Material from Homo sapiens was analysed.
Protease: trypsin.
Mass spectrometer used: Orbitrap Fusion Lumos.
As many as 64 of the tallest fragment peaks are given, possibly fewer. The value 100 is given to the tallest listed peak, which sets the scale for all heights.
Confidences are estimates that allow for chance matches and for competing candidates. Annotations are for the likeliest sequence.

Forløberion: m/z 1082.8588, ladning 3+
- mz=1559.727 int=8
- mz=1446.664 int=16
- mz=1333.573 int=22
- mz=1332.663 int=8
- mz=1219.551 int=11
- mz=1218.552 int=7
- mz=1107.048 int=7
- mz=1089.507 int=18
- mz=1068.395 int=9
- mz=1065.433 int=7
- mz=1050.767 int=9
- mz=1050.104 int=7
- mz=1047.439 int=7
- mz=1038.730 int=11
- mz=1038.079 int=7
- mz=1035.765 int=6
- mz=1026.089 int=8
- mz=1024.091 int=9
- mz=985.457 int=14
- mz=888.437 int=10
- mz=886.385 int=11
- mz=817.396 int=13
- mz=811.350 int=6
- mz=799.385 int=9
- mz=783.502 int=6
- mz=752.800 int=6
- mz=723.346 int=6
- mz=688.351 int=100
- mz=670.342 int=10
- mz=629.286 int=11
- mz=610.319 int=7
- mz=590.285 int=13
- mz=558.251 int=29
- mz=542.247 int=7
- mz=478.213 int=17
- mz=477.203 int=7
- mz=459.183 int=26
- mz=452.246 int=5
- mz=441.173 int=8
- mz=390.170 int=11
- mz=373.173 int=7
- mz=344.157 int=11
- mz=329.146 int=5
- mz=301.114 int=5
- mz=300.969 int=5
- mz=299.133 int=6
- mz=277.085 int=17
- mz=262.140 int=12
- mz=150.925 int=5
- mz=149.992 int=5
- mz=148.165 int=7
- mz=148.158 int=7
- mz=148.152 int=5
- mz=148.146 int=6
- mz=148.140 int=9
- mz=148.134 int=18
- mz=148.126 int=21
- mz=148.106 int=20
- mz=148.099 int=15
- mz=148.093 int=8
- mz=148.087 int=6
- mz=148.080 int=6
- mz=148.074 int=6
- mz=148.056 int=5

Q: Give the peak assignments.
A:
- 262.140: y2
- 478.213: y4
- 688.351: y6
- 817.396: y7
- 888.437: y8
- 1089.507: y10
- 1218.552: y11
- 1333.573: y12
- 1446.664: y13
- 1559.727: y14
- 459.183: b6
- 558.251: b7
- 629.286: b8
- 886.385: b10
- 985.457: b11
- 373.173: y3-18
- 670.342: y6-18
- 799.385: y7-18
- 441.173: b6-18
- 277.085: int(M[Oxidation]E)
- 329.146: int(AEQ)
- 390.170: int(IM[Oxidation]E)
- 477.203: int(SIM[Oxidation]E)
- 542.247: int(PLSED)
- 1219.551: y11 isotope

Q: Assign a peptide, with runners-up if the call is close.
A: DSGGAAVAEQVLSIM[Oxidation]EIILDESNAEPLSEDK [near certain, 99%]

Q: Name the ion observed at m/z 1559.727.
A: The ion at m/z 1559.727 is y14, corresponding to the last 14 residues (ILDESNAEPLSEDK), charge 1+.

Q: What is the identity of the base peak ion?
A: The peak at m/z 688.351 is the ion y6, which here means the last 6 residues (PLSEDK), charge 1+.